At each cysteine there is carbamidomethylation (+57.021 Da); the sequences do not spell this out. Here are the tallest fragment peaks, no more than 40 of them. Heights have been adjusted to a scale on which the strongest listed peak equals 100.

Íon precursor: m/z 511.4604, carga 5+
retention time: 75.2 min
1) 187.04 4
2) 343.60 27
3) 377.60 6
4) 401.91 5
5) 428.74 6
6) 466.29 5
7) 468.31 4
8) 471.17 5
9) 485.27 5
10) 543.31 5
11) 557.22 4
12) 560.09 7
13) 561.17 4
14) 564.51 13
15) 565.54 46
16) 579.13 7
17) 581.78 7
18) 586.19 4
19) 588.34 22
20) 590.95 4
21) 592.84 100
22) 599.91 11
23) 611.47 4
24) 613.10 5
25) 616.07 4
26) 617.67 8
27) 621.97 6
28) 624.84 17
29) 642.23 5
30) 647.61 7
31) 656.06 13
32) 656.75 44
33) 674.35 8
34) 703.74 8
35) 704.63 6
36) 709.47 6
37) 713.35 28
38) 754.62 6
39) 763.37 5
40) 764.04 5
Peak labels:
| m/z | ion |
|---|---|
| 187.04 | b2 |
| 565.54 | y10++ |
| 599.91 | b10++ |
| 621.97 | y11++ |
| 656.75 | b11++ |
| 713.35 | b12++ |
| 763.37 | b13++ |
Plausible peptides:
1. DAIKYLNEHNILTPEGEQHKFG | 0.99
Mods: none
Precursor mass error: -0.1 ppm
Cleavages seen: 5 of 21
Protein match: Probable asparagine--tRNA ligase, cytoplasmic (nrs1, O94567)
Protein positions: 415-436
Protein's organism: Schizosaccharomyces pombe
Stretches of unproven order: D1-A2, I3-N10, P14-G22

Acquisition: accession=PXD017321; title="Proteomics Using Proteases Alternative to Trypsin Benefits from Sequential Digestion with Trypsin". The material is from Schizosaccharomyces pombe OY26. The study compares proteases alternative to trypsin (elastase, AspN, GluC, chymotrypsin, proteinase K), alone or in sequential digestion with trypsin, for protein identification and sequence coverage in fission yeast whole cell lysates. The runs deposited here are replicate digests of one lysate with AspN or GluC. Conditions of this sample: strain: oy26; material: whole cell lysate; extract: in-gel digest with AspN. The proteins underwent Asp-N digestion. Spectra were recorded on LTQ Orbitrap Elite using CID fragmentation. Expect fragment mass errors of up to 0.5 m/z.